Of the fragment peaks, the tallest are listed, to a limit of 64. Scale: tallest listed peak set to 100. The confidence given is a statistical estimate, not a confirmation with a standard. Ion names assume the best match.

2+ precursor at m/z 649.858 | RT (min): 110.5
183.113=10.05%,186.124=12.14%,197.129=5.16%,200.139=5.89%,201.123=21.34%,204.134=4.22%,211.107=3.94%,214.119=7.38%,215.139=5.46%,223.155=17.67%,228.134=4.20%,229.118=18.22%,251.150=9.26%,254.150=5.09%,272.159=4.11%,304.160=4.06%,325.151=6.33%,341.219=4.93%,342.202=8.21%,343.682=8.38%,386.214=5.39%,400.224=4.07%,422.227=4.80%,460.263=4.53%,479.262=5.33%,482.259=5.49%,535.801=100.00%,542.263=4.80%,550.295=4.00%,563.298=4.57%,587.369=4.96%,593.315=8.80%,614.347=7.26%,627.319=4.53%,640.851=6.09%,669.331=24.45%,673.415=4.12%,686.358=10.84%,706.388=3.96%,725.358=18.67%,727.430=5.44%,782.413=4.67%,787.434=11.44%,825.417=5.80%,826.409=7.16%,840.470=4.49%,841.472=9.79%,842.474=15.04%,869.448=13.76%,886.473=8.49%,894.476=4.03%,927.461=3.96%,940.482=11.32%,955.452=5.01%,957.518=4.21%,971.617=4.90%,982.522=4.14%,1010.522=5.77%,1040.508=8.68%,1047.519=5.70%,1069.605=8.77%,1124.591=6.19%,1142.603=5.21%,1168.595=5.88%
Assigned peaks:
* 304.160 = y2 +ER
* 460.263 = y3 +R
* 686.358 = y5 +PE
* 343.682 = y5^2+
* 400.224 = y6^2+ +L
* 886.473 = y7 +S
* 957.518 = y8 +A
* 479.262 = y8^2+
* 535.801 = y9^2+ +L
* 593.315 = y10^2+ +D
* 229.118 = b2 +ID
* 342.202 = b3 +L
* 1124.591 = b10
* 669.331 = y5-NH3
* 782.413 = y6-NH3
* 869.448 = y7-NH3
* 940.482 = y8-NH3
* 1168.595 = y10-NH3
* 211.107 = b2-H2O
* 482.259 = b5-H2O
* 201.123 = a2
* 640.851 = precursor-H2O^2+
* 254.150 = internal LAS-H2O
* 272.159 = internal LAS
Candidate: IDLASLPERER - 99%
PTMs: none
Chemical formula: C55H95N17O19
Calculated mass: 1297.6990 Da
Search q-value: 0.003
Observed mass: 1297.701 Da
Residues the ladder does not order: P7-E8

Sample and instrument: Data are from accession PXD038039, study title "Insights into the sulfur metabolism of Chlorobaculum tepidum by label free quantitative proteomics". Sample from Chlorobaculum tepidum TLS. Sample details: material: whole cell lysate; time: 20 hours post incubation. Digestion: trypsin. Fragmentation used: HCD.